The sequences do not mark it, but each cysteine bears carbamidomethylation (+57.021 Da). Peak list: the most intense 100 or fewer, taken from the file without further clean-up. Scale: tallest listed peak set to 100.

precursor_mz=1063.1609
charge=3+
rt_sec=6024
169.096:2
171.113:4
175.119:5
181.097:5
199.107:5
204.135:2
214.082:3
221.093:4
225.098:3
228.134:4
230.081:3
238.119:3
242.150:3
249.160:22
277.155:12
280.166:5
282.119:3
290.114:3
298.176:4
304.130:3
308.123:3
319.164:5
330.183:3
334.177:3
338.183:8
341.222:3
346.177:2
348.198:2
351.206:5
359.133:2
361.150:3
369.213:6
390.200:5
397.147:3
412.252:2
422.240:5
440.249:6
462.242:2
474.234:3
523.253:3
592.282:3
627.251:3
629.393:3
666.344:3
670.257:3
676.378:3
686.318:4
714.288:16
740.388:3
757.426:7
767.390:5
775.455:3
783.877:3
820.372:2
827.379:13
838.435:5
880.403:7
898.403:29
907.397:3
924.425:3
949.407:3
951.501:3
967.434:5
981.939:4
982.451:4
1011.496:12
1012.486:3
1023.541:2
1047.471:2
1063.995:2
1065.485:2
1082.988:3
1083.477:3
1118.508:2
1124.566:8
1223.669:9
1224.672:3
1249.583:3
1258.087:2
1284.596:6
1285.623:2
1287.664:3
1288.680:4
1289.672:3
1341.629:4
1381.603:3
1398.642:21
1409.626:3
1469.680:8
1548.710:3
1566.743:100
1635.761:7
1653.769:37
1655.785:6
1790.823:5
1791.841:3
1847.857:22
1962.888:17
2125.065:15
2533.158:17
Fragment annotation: 175.119 is y_1 +R, 338.183 is y_2 +Y, 627.251 is y_4 +CE, 714.288 is y_5 +S, 827.379 is y_6 +L, 898.403 is y_7 +A, 1011.496 is y_8 +L, 1124.566 is y_9 +L, 1284.596 is y_10 +C, 1341.629 is y_11 +G, 1398.642 is y_12 +G, 1469.680 is y_13 +A, 1566.743 is y_14 +P, 783.877 is y_14(2+), 1653.769 is y_15 +S, 1790.823 is y_16 +H, 1847.857 is y_17 +G, 924.425 is y_17(2+), 1962.888 is y_18 +N[Deamidated], 981.939 is y_18(2+), 1047.471 is y_19(2+) +M, 1082.988 is y_20(2+) +A, 1118.508 is y_21(2+) +A, 2533.158 is y_24 +PTV, 277.155 is b_2 +LY, 334.177 is b_3 +G, 880.403 is y_7-H2O, 1381.603 is y_12-NH3, 1548.710 is y_14-H2O, 1635.761 is y_15-H2O, 1258.087 is y_24-H2O(2+), 249.160 is a_2, 169.096 is internal-PA, 171.113 is internal-VA, 181.097 is internal-PT-H2O, 199.107 is internal-PT, 221.093 is internal-YG, 225.098 is internal-HS, 242.150 is internal-VAA, 280.166 is internal-PTV-H2O, 282.119 is internal-GHS, 290.114 is internal-YGS-H2O, 298.176 is internal-PTV, 308.123 is internal-YGS, 346.177 is internal-FPT, 369.213 is internal-PTVA, 397.147 is internal-N[Deamidated]GHS, 440.249 is internal-PTVAA, 1791.841 is y_16 iso1
Likeliest peptide: LYGSSFPTVAAMN[Deamidated]GHSPAGGCLLALSCEYR (firm)
Mods: deamidation on N13
Chemical formula: C138H211N37O44S3
Theoretical neutral mass: 3186.4573 Da
Error: +1.1 ppm
Explained intensity: 72%
Cleavages seen: 23 of 29
From protein: Enoyl-CoA delta isomerase 1, mitochondrial (g.27778, A0A1B6EQM4)
Residues: 116-145

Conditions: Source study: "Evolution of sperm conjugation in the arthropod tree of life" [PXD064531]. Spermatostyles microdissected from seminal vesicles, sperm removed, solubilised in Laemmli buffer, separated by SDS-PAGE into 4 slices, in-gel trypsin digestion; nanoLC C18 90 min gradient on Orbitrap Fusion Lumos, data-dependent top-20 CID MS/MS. Sample conditions: organism: Cuerna striata; material: spermatostyles (pooled from several males); extract: SDS-PAGE gel slice, in-gel tryptic digest; fraction: gel slice 4. The peptides result from digestion with trypsin. Instrument of acquisition: Orbitrap Fusion Lumos.